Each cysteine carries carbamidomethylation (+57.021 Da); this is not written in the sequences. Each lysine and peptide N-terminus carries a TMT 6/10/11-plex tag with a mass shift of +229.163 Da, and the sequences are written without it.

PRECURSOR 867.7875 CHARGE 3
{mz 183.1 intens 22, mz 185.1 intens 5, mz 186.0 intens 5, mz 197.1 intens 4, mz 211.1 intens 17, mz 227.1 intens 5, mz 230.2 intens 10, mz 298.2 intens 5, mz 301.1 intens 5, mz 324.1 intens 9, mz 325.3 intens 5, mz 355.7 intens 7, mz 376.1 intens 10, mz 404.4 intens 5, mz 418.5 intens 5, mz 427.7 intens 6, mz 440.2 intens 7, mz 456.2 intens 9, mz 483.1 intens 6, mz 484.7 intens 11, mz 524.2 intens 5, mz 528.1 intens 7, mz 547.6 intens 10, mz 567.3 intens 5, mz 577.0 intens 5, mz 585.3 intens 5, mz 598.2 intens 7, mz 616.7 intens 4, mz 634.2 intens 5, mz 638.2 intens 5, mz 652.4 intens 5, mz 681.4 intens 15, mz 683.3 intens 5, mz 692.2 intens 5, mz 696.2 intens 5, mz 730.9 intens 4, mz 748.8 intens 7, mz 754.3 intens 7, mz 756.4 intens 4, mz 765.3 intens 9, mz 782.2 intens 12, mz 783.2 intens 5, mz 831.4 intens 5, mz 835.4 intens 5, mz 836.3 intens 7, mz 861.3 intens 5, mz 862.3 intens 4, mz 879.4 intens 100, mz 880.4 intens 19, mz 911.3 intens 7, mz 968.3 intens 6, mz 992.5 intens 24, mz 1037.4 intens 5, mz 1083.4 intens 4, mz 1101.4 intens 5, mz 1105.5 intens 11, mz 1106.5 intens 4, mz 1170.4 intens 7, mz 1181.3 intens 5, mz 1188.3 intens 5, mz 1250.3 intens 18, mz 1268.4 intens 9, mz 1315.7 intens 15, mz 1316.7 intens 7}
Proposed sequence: AS[Phospho]LDSAGGSGSSPILLPTPVVGGPR (confidence 98%)
Modifications: phosphorylation on S2
Chemical formula: C107[13C]4H187N29[15N]O39P
Explained intensity: 53%
Bonds covered: 11 of 24
From protein: Rhotekin (RTKN, Q9BST9)
Taxon: Homo sapiens
Precursor neutral mass: 2600.341 Da
Order not fixed by the main ion series: S2-D4, S5-G7, S9-S12, P19-R25
Assignments: y7 = 681.4, y8 +T = 782.2, y9 +P = 879.4, y10 +L = 992.5, y11 +L = 1105.5, y13 +PI = 1315.7, b1 +A = 301.1, b4 +S[Phospho]LD = 696.2, b7 +SAG = 911.3, b7^2+ = 456.2, b8 +G = 968.3, b8^2+ = 484.7, b13^2+ = 692.2, b14^2+ +I = 748.8, b4-H3PO4 = 598.2, b6-H2O = 836.3, b9-H2O = 1037.4, b11-H3PO4 = 1101.4, b11-H2O = 1181.3, b12-H2O = 1268.4, b13-H2O^2+ = 683.3, y9 M+1 = 880.4, y11 M+1 = 1106.5, y13 M+1 = 1316.7

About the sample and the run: Derived from Homo sapiens. Sample conditions: material: liver biopsy; clinical group: chronic hepatitis C virus infection; treatment: before and after direct-acting antiviral therapy mixed in TMT plex. Instrument | Orbitrap Fusion. Expect fragment mass errors of up to 0.5 m/z.